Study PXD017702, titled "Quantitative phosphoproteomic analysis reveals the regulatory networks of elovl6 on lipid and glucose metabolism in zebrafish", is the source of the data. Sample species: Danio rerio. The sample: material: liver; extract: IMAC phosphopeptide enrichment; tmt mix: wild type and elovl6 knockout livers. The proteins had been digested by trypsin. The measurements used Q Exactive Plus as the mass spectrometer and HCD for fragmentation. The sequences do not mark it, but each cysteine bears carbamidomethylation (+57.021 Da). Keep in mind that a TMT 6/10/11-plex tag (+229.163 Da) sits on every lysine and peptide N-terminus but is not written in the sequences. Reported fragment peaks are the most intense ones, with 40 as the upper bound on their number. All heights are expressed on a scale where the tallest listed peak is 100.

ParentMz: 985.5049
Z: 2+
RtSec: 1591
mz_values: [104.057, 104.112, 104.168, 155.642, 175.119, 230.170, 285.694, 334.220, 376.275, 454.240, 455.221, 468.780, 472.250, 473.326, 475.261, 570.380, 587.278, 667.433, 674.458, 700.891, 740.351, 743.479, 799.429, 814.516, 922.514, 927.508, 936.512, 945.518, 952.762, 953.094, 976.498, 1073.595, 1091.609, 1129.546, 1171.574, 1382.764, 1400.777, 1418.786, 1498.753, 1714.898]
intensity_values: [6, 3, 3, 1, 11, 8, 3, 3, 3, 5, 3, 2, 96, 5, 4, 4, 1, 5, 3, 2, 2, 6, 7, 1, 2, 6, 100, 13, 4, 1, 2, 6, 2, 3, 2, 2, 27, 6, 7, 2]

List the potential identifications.
SKS(ph)ASGDVLDPAER [95%]

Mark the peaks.
y1	175.12
whole tag	230.17
y4-H2O	454.24
y4-NH3	455.22
y4	472.25
y5	587.28
b2	674.46
b10-H3PO4++	700.89
b3-H3PO4	743.48
y7	799.43
b4-H3PO4	814.52
prec-H3PO4++	936.51
prec-H2O++	976.50
b7-H3PO4	1073.60
y11	1129.55
b7	1171.57
b10-H3PO4	1400.78
b10	1498.75